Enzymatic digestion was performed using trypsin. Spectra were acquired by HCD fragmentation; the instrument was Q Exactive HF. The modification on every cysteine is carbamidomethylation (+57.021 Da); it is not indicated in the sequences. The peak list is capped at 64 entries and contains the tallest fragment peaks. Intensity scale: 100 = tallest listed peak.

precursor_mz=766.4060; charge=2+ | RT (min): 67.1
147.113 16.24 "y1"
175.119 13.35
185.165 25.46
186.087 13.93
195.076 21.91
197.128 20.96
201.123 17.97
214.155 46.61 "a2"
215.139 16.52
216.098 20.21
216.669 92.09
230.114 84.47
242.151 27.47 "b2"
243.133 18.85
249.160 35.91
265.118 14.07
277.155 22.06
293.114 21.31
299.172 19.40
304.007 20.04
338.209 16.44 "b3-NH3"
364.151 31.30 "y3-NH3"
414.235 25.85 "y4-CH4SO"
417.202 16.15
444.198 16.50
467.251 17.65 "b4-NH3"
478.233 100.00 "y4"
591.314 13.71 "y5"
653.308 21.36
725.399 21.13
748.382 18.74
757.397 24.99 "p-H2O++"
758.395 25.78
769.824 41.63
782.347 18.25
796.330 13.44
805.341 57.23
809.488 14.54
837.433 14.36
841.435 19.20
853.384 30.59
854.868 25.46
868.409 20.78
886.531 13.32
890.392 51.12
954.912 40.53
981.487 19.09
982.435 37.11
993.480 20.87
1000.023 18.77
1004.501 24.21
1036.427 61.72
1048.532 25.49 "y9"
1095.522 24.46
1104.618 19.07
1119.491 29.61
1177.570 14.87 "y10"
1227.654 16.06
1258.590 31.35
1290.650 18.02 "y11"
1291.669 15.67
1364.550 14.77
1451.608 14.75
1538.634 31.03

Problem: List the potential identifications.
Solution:
* QILESELQIPM[+15.9949]SK 99%

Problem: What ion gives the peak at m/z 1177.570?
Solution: m/z 1177.570 represents y10, namely the last 10 residues (ESELQIPMSK), charge 1+.

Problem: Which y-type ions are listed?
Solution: y1, y4, y5, y9, y10 and y11.

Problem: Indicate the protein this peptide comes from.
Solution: Fas associated factor 1 (FAF1, A0A3Q1MGZ7), residues 127 to 139.

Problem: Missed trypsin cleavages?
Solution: There are none.